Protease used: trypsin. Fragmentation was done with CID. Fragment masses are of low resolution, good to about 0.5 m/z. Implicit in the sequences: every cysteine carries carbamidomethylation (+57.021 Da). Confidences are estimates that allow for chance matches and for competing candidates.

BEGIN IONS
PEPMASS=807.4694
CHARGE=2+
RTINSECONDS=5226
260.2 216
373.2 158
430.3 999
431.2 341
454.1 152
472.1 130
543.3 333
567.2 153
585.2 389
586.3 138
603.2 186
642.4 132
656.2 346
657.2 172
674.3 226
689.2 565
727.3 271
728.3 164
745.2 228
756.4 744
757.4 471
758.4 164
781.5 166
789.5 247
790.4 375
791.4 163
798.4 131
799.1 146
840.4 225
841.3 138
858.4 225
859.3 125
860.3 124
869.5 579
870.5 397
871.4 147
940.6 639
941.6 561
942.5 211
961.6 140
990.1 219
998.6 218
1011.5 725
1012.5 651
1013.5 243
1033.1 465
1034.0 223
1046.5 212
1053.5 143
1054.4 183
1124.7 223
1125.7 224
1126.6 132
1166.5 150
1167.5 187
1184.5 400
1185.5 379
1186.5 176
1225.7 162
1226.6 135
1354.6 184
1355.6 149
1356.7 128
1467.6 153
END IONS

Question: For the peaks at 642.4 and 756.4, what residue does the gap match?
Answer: Gap: 114.0 | Match: asparagine (N) | Residue mass: 114.0

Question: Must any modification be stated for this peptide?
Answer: No reportable modification.

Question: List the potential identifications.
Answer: EGMATLAALNVLGIIK
Confidence in the match: 0.99

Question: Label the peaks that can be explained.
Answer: 260.2 is y2, 373.2 is y3, 430.3 is y4, 543.3 is y5, 642.4 is y6, 756.4 is y7, 869.5 is y8, 940.6 is y9, 1011.5 is y10, 1124.7 is y11, 1225.7 is y12, 603.2 is b6, 674.3 is b7, 745.2 is b8, 858.4 is b9, 1184.5 is b12, 1354.6 is b14, 472.1 is b5-H2O, 585.2 is b6-H2O, 656.2 is b7-H2O, 727.3 is b8-H2O, 840.4 is b9-H2O, 1053.5 is b11-H2O, 1054.4 is b11-NH3, 1166.5 is b12-H2O, 1167.5 is b12-NH3, 798.4 is parent-H2O 2+, 431.2 is y4 13C, 586.3 is b6-H2O 13C, 657.2 is b7-H2O 13C, 728.3 is b8-H2O 13C, 757.4 is y7 13C, 841.3 is b9-H2O 13C, 859.3 is b9 13C, 870.5 is y8 13C, 1226.6 is y12 13C, 1355.6 is b14 13C